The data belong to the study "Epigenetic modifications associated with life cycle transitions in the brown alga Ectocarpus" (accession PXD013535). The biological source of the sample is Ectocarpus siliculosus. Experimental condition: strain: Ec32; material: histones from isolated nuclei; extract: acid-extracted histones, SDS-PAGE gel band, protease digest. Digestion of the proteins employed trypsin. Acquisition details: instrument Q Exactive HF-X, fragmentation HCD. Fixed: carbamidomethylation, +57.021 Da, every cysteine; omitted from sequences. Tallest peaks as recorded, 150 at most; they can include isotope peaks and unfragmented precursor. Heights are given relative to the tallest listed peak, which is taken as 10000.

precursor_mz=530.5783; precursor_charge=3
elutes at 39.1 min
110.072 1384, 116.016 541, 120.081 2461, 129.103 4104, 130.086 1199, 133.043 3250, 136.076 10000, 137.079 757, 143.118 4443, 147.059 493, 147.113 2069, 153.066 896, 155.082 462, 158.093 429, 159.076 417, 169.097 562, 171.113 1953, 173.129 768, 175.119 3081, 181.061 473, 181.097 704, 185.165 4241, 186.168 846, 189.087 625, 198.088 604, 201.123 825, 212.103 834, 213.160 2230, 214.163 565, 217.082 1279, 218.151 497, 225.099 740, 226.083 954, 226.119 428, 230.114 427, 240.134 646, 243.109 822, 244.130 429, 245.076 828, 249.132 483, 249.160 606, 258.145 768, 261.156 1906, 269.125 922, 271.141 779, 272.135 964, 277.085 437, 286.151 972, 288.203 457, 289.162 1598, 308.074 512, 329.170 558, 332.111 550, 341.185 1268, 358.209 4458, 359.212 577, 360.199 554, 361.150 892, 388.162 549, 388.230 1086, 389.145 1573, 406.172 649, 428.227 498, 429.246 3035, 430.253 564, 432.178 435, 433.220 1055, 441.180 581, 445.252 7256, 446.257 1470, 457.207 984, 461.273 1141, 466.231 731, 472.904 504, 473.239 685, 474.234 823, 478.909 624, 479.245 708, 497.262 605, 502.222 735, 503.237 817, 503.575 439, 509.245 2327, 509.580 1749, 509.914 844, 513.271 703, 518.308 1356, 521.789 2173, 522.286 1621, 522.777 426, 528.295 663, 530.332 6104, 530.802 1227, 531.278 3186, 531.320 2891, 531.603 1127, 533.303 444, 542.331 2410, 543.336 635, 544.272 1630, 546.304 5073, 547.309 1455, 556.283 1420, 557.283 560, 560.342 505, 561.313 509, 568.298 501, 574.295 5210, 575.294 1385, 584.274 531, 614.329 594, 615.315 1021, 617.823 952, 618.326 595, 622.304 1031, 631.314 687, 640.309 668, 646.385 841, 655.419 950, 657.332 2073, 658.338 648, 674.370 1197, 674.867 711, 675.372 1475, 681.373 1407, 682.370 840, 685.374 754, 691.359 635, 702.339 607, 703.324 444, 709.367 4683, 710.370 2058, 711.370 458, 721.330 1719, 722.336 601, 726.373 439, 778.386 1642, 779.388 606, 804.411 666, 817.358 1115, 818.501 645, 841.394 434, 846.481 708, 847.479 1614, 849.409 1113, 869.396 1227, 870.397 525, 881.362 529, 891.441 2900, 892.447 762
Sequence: ERFLYCM[Oxidation]EGVNR (confidence 99%)
Modified residues: oxidation on M7; Elemental formula: C67H104N20O21S2; Precursor mass error: +0.3 ppm; Bond coverage: 10 of 11; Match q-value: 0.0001; Source protein: Ribulose bisphosphate carboxylase large chain (rbcL, P24313); Residues: 220-231; Residues the ladder does not order: E1-R2
Matched peaks:
* 175.119 = y1
* 289.162 = y2
* 388.230 = y3
* 445.252 = y4
* 574.295 = y5
* 721.330 = y6
* 881.362 = y7
* 441.180 = y7 2+
* 286.151 = b2
* 433.220 = b3
* 546.304 = b4
* 709.367 = b5
* 869.396 = b6
* 158.093 = y1-NH3
* 272.135 = y2-NH3
* 428.227 = y4-NH3
* 556.283 = y5-H2O
* 657.332 = y6-CH4SO
* 703.324 = y6-H2O
* 817.358 = y7-CH4SO
* 432.178 = y7-H2O 2+
* 269.125 = b2-NH3
* 528.295 = b4-H2O
* 691.359 = b5-H2O
* 518.308 = a4
* 681.373 = a5
* 509.245 = precursor-CH4SO 3+
* 271.141 = int(GVN)
* 120.081 = imm(F)
* 133.043 = imm(C(cam))
* 136.076 = imm(Y)
* 137.079 = imm(Y) M+1
* 446.257 = y4 M+1
* 509.580 = precursor-CH4SO 3+ M+1
* 509.914 = precursor-CH4SO 3+ M+2
* 547.309 = b4 M+1
* 557.283 = y5-H2O M+1
* 575.294 = y5 M+1
* 658.338 = y6-CH4SO M+1
* 682.370 = a5 M+1
* 710.370 = b5 M+1
* 711.370 = b5 M+2
* 722.336 = y6 M+1
* 870.397 = b6 M+1
Probable second peptide in the scan: GLSEDVSINK, charge 2, m/z 531.28; its peaks: y1 147.113, b2 171.113, b3 258.145, y2 261.156, y4 461.273, y5 560.342, y6 675.372, y7 804.411, y8 891.441